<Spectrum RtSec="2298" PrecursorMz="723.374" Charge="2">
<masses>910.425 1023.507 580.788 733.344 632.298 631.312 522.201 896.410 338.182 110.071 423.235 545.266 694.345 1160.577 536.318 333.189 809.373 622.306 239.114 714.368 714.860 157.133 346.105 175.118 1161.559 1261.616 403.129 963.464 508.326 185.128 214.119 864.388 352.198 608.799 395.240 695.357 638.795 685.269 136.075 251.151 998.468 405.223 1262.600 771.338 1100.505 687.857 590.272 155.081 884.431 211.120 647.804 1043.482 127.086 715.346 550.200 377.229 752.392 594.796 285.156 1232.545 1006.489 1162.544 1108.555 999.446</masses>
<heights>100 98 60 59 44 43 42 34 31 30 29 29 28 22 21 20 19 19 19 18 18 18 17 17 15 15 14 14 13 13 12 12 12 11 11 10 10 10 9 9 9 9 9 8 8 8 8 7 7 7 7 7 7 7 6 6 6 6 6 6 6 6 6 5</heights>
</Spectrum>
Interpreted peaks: 175.118 is y1+ | 338.182 is y2+ | 694.345 is y5+ | 809.373 is y6+ | 910.425 is y7+ | 1023.507 is y8+ | 1160.577 is y9+ | 580.788 is y9++ | 1261.616 is y10+ | 631.312 is y10++ | 687.857 is y11++ | 185.128 is b2+ | 423.235 is b4+ | 536.318 is b5+ | 752.392 is b7+ | 1108.555 is b10+ | 1006.489 is y8-NH3+ | 622.306 is y10-H2O++ | 405.223 is b4-H2O+ | 157.133 is a2+ | 395.240 is a4+ | 508.326 is a5+ | 714.368 is precursor-H2O++ | 714.860 is precursor-NH3++ | 211.120 is internal TH-CO | 239.114 is internal TH | 251.151 is internal HL | 352.198 is internal LTH | 110.071 is imm(H) | 136.075 is imm(Y)
Sequences that fit:
* ALTHLTDLNEYR: 0.99
Mods: none; Molecular formula: C63H100N18O21; Calculated monoisotopic mass: 1444.7310 Da; Explained intensity: 60%; Cleavages seen: 9 of 11; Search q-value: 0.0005; Neutral mass: 1444.733 Da

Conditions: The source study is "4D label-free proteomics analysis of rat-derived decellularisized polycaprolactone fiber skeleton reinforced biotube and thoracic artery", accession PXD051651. Organism: Rattus norvegicus. Sample conditions: material: decellularized polycaprolactone fiber reinforced biotube. Enzyme: trypsin. MS2 spectra: HCD, acquired on Orbitrap Fusion.